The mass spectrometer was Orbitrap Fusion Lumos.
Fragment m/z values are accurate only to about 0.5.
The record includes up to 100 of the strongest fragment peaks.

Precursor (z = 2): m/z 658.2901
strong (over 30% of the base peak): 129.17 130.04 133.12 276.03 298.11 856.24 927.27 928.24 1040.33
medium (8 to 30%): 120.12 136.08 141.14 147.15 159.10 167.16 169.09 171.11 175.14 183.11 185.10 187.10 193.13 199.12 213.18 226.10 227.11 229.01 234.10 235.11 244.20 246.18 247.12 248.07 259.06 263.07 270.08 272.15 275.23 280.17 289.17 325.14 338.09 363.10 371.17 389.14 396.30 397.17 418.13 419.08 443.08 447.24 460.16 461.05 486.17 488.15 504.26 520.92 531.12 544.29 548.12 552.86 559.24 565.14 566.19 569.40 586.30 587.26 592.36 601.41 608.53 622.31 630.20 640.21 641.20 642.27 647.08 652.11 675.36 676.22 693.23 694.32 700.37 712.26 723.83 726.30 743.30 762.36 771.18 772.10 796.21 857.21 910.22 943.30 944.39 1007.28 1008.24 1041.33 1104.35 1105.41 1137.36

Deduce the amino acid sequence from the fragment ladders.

The precursor is at m/z 658.2901, its charge is 2+, and its neutral mass is 1314.566 Da.

y series, read from the C-terminus, beginning at water plus a proton (19.018):
y1 175.14: +156.12 = R
y2 289.17: +114.03 = N
y3 418.13: +128.96 = E
y4 565.14: +147.01 = F
y5 693.23: +128.09 = K/Q
y6 856.24: +163.01 = Y
y7 927.27: +71.03 = A
y8 1040.33: +113.06 = L/I
From: last y ion; to: whole peptide (MH+); difference: 275.24 = perhaps C(+57.02) + D, or F + K/Q, or K/Q + M(+15.99) (order unknown)

b ladder (N-terminus first), start = proton (1.007):
b2 276.03: +275.02 = perhaps C(+57.02) + D, or F + K/Q, or K/Q + M(+15.99) (order unknown)
b3 389.14: +113.11 = L/I
b4 460.16: +71.02 = A

Putting the steps together: (275.02 Da)LAY(K/Q)FENR. This is not a full sequence. Read L as L or I.

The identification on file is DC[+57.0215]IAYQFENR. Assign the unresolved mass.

275.02: DC[+57.0215], 275.058 by calculation
Whole peptide: calculated 1314.566 Da, measured 1314.566.

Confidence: near certain
Labelled peaks: imm(F) 120.12 | imm(Y) 136.08 | y1 175.14 | a2 248.07 | b2 276.03 | y2 289.17 | b3-H2O 371.17 | b3 389.14 | y3 418.13 | b4 460.16 | y4 565.14 | y4 13C 566.19 | y5 693.23 | y5 13C 694.32 | y6 856.24 | y6 13C 857.21 | y7 927.27 | y7 13C 928.24 | y8 1040.33 | y8 13C 1041.33